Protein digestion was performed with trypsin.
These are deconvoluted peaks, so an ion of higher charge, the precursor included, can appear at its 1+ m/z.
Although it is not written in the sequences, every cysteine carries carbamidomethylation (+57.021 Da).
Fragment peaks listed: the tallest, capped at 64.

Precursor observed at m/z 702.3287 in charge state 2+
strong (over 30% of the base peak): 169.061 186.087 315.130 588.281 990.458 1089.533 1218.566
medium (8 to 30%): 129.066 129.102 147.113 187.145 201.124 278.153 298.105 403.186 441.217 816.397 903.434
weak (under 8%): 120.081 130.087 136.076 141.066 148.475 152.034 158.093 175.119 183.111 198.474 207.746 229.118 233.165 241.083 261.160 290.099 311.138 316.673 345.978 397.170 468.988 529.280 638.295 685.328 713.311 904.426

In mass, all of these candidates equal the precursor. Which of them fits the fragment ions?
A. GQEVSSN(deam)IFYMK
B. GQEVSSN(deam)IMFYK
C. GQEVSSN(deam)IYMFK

A

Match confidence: 95%
Fragment annotation: 147.11: y1, 278.15: y2, 441.22: y3, 588.28: y4, 816.40: y6, 903.43: y7, 990.46: y8, 1089.53: y9, 1218.57: y10, 186.09: b2, 315.13: b3, 129.10: y1-H2O, 130.09: y1-NH3, 169.06: b2-NH3, 298.11: b3-NH3, 397.17: b4-NH3, 158.09: a2, 201.12: internal EV-CO, 229.12: internal EV, 233.17: internal IF-CO, 261.16: internal IF, 290.10: internal SSN(deam), 311.14: internal FY, 403.19: internal EVSS, 120.08: imm. F, 136.08: imm. Y